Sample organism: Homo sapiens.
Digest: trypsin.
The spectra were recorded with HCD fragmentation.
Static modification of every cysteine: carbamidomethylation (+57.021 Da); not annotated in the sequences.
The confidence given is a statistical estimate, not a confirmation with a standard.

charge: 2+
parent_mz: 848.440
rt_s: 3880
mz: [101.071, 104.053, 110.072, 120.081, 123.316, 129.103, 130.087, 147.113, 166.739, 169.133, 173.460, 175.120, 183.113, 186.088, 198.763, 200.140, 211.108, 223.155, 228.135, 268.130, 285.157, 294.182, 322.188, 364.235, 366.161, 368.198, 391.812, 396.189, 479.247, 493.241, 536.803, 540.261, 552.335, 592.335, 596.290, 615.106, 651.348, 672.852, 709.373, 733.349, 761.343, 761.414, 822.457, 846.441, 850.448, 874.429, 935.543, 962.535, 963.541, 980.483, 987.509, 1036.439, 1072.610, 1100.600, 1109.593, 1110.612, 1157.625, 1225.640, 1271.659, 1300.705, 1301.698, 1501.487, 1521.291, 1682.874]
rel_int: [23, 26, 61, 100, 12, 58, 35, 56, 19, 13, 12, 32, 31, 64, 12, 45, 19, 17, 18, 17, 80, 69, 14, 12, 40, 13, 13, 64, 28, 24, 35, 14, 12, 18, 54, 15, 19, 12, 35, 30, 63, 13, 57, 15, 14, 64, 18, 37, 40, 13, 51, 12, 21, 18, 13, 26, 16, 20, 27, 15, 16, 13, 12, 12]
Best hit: [Gln->pyro-Glu]-QVGQPMHIIIGNMFK, probability 99%
Modified residues: cyclisation to pyroglutamate on the N-terminus | Formula: C77H122N20O19S2 | Theoretical neutral mass: 1694.8637 Da | Observed mass: 1694.865 Da | Stretches of unproven order: Q1-V2
What each peak is: 101.07: immonium Q; 104.05: immonium M; 110.07: immonium H; 120.08: immonium F; 129.10: y1-18; 130.09: y1-17; 147.11: y1; 183.11: a2; 186.09: internal GQ; 211.11: b2; 268.13: b3; 285.16: internal VGQ; 294.18: y2; 364.24: internal HII; 366.16: internal PMH; 396.19: b4; 479.25: internal PMHI; 493.24: b5; 536.80: y9^2+; 596.29: y5; 709.37: y6; 733.35: a7; 761.34: b7; 822.46: y7; 874.43: b8; 935.54: y8; 987.51: b9; 1072.61: y9; 1100.60: b10; 1157.63: b11; 1271.66: b12; 1300.71: y11; 1301.70: y11 isotope